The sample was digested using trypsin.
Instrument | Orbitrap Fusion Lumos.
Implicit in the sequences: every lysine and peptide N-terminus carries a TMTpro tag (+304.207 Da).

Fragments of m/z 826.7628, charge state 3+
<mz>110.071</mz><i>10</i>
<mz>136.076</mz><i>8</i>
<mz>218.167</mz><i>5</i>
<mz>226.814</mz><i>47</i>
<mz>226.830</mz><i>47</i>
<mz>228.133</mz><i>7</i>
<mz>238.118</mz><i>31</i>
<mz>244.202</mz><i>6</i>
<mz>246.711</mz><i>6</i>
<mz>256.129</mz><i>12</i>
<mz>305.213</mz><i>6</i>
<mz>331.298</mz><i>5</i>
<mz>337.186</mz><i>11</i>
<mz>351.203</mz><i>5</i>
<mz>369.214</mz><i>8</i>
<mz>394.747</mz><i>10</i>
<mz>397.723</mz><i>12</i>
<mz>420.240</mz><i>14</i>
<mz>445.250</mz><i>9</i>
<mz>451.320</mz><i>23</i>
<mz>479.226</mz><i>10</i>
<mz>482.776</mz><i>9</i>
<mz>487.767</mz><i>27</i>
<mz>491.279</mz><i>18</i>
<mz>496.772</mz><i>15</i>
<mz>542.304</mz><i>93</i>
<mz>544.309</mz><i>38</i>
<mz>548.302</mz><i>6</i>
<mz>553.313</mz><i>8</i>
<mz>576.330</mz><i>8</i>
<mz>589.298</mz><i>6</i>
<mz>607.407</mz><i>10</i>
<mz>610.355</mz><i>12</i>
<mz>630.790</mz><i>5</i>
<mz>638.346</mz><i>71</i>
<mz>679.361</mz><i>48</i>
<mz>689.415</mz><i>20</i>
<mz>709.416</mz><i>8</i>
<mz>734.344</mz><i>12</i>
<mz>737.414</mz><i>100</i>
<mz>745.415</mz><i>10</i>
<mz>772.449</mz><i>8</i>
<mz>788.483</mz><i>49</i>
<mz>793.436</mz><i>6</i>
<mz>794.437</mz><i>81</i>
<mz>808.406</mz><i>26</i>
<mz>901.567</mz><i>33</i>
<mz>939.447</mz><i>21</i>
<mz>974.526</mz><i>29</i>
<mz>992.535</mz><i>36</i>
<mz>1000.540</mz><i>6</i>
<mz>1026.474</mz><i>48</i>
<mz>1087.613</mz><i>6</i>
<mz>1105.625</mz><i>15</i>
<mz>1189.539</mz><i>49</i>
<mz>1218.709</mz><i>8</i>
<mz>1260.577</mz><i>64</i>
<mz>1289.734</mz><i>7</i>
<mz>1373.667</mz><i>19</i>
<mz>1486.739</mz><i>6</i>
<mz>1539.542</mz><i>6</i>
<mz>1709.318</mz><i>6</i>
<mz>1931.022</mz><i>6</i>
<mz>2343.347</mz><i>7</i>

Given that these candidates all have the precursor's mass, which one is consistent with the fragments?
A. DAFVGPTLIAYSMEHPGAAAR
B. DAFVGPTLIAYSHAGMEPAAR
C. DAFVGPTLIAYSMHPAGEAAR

Candidate A.

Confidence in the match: firm, 99%
Fragment matches: [(445.250, "y5"), (542.304, "y6"), (679.361, "y7"), (808.406, "y8"), (939.447, "y9"), (1026.474, "y10"), (1189.539, "y11"), (1260.577, "y12"), (630.790, "y12^2"), (1373.667, "y13"), (1486.739, "y14"), (420.240, "b1"), (491.279, "b2"), (638.346, "b3"), (737.414, "b4"), (794.437, "b5"), (992.535, "b7"), (1105.625, "b8"), (1218.709, "b9"), (1289.734, "b10"), (974.526, "b7-18"), (1087.613, "b8-18"), (610.355, "a3"), (709.416, "a4"), (238.118, "internal GPT-18"), (256.129, "internal GPT"), (369.214, "internal GPTL"), (110.071, "imm. H"), (136.076, "imm. Y"), (305.213, "cleaved tag")]